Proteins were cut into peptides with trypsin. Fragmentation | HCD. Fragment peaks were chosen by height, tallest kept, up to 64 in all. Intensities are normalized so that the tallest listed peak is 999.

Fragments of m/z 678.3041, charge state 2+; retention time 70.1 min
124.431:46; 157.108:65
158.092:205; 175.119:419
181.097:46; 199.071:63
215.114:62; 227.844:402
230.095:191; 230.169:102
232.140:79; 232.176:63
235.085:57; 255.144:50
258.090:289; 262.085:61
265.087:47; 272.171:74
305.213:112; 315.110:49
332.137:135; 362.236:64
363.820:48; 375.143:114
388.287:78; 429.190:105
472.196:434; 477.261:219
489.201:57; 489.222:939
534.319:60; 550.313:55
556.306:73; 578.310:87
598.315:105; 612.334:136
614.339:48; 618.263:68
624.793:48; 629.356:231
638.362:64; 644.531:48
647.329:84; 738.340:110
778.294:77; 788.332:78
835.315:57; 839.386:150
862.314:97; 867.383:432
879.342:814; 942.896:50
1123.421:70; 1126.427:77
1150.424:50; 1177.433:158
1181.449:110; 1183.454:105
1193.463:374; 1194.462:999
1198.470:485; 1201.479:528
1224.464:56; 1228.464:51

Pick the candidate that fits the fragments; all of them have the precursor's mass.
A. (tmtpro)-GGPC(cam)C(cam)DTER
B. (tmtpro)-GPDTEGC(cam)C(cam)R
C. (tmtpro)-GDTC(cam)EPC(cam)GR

Selected: C, (tmtpro)-GDTC(cam)EPC(cam)GR.

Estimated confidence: 0.99
Explained peaks:
* 175.12 = y1
* 232.14 = y2
* 489.22 = y4
* 618.26 = y5
* 778.29 = y6
* 879.34 = y7
* 362.24 = b1
* 477.26 = b2
* 578.31 = b3
* 738.34 = b4
* 867.38 = b5
* 157.11 = y1-H2O
* 158.09 = y1-NH3
* 215.11 = y2-NH3
* 375.14 = y3-NH3
* 472.20 = y4-NH3
* 862.31 = y7-NH3
* 550.31 = a3
* 839.39 = a5
* 315.11 = int PC(cam)G
* 305.21 = whole tag